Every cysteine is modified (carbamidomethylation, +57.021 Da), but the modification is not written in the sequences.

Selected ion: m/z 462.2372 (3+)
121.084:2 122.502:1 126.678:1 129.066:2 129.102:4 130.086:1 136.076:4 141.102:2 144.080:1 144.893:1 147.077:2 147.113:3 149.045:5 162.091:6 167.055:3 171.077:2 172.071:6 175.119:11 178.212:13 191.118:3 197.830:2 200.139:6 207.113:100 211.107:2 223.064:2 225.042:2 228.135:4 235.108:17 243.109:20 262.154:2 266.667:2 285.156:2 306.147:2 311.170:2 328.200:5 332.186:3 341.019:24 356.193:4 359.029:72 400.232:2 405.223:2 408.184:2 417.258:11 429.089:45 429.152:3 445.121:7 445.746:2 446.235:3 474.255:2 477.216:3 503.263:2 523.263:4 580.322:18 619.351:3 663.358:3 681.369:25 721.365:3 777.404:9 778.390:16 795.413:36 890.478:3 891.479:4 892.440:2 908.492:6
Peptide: SFAGNLNTYK[GG]R
Estimated probability: 99%
Runners-up: none in contention
Modified residues: a diglycine remnant of ubiquitin on K10
Monoisotopic mass: 1383.6895 Da
Precursor error: +0.2 ppm
Cleavages seen: 8 of 10
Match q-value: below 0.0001
Protein match: ATP-dependent 6-phosphofructokinase, platelet type (PFKP, Q01813)
Taxon: Homo sapiens
Order not shown by the fragments: S1-F2, G4-N5
Peak identities:
175.12	y1
417.26	y2
580.32	y3
681.37	y4
795.41	y5
908.49	y6
235.11	b2
306.15	b3
477.22	b5
400.23	y2-NH3
663.36	y4-H2O
332.19	y4-H2O 2+
777.40	y5-H2O
778.39	y5-NH3
890.48	y6-H2O
891.48	y6-NH3
445.75	y6-H2O 2+
446.24	y6-NH3 2+
503.26	y7-NH3 2+
207.11	a2
129.07	int. AG
172.07	int. GN
200.14	int. NL-CO
228.14	int. NL
243.11	int. AGN
285.16	int. GNL
356.19	int. AGNL
136.08	imm Y

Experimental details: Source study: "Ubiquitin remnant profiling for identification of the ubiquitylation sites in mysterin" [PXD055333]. The sample under study is from Homo sapiens. Recorded for this sample: strain: HEK293T; material: cells; genotype: mysterin wild type overexpression; extract: K-ε-GG ubiquitin remnant peptide enrichment. Digestion of the proteins employed trypsin. MS2 spectra: HCD, acquired on Orbitrap Fusion Lumos.